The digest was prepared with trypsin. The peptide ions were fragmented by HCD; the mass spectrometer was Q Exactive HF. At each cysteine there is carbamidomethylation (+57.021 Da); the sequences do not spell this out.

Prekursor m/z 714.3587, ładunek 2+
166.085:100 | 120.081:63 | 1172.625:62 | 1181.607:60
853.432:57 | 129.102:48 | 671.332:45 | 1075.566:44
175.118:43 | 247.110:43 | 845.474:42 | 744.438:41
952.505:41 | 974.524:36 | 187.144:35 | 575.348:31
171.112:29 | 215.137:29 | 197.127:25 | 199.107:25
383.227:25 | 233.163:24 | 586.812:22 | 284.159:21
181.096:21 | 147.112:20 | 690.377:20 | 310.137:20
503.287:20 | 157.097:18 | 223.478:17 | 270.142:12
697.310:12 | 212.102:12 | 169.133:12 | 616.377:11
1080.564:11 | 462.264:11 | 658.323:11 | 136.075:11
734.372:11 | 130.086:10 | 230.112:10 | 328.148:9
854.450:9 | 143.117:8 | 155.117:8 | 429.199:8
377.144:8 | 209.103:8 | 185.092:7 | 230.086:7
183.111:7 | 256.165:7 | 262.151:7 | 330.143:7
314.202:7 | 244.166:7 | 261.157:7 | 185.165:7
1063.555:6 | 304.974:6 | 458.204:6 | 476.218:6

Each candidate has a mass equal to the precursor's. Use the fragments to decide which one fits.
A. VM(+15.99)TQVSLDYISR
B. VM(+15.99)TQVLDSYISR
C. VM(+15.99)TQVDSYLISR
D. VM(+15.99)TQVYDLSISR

Answer: D, VM(+15.99)TQVYDLSISR. The number of matched b and y ions is 8 for A, 8 for B, 8 for C and 11 for D.

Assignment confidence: 99%
Marked peaks:
imm(Y)	136.075
y1	175.118
b2-CH4SO	183.111
b2	247.110
y2	262.151
b3-CH4SO	284.159
b3-H2O	330.143
int(M(+15.99)TQ)	377.144
b4-H2O	458.204
y4	462.264
b4	476.218
y5	575.348
y6	690.377
y7	853.432
y8	952.505
y9	1080.564
y10	1181.607
Probable co-eluting peptide: VGVPTETGALTLNR [z=2] - b2 157.097, b3 256.165, y5 616.377, y8 845.474, y9 974.524, y10 1075.566, y11 1172.625